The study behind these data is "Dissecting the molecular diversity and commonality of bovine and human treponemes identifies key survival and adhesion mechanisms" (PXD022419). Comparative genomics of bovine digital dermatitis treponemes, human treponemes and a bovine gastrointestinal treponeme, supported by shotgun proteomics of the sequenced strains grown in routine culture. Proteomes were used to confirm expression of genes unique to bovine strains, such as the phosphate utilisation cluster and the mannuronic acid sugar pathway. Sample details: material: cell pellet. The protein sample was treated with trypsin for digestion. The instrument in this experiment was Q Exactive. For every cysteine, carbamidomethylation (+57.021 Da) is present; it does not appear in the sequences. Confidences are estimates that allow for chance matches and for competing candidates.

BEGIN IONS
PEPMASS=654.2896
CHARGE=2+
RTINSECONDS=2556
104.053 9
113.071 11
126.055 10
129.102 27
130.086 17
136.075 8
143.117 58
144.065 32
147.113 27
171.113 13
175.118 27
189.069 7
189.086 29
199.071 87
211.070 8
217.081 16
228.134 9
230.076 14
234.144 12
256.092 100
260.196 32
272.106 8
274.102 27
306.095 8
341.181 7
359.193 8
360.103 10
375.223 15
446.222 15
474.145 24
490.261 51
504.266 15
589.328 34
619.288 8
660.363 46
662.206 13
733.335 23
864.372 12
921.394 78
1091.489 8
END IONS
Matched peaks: 104.053 imm(M), 129.102 y1-H2O, 130.086 y1-NH3, 143.117 int(GI-CO), 147.113 y1, 171.113 int(GI), 189.069 int(GM), 189.086 a2, 199.071 b2-H2O, 217.081 b2, 228.134 int(GIG), 230.076 int(ND), 256.092 b3-H2O, 260.196 y2, 274.102 b3, 360.103 int(DED), 375.223 y3, 474.145 int(NDED), 504.266 y4, 619.288 y5, 733.335 y6, 864.372 y7, 921.394 y8
Likeliest peptide: DTGIGMNDEDIK
Confidence: almost certain, 99%
Modifications: none | Monoisotopic mass: 1306.5711 Da | Error: -4.9 ppm | Source protein: Chaperone protein HtpG (htpG, A0AA87NRT2) | Position in protein: 79-90